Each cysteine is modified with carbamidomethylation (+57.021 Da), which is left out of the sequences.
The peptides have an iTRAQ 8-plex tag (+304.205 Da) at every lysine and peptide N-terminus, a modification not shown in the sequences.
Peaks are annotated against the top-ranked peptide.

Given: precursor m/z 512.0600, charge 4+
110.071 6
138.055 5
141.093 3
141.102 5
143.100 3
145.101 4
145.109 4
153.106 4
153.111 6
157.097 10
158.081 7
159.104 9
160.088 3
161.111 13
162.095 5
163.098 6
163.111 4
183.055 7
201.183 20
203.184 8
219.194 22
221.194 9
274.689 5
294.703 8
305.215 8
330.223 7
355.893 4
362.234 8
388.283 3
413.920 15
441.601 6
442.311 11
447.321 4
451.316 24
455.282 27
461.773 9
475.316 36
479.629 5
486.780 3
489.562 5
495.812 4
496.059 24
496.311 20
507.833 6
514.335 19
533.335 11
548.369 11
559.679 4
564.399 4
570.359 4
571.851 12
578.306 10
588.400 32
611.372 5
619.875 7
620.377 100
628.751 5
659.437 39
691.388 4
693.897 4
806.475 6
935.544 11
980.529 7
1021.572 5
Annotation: 451.316 [y1] | 442.311 [y2²⁺] | 514.335 [y4²⁺] | 571.851 [y5²⁺] | 620.377 [y6²⁺] | 413.920 [y6³⁺] | 693.897 [y7²⁺] | 362.234 [b1] | 475.316 [b2] | 588.400 [b3] | 659.437 [b4] | 806.475 [b5] | 611.372 [y6-H2O²⁺] | 447.321 [a2] | 496.059 [precursor-CH4SO⁴⁺] | 305.215 [cleaved tag] | 496.311 [precursor-CH4SO⁴⁺ isotope]
Proposed peptide: GLIAM[Oxidation]PDGSKK (0.99)
Mods: oxidation on M5; Monoisotopic mass: 2044.2119 Da; Explained intensity: 52%; Order not shown by the fragments: G8-S9

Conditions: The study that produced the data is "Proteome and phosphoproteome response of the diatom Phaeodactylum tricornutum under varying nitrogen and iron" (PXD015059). The sample was taken from Phaeodactylum tricornutum. Sample details: material: cells; fraction: fraction 1. Acquisition was done on LTQ Orbitrap Velos.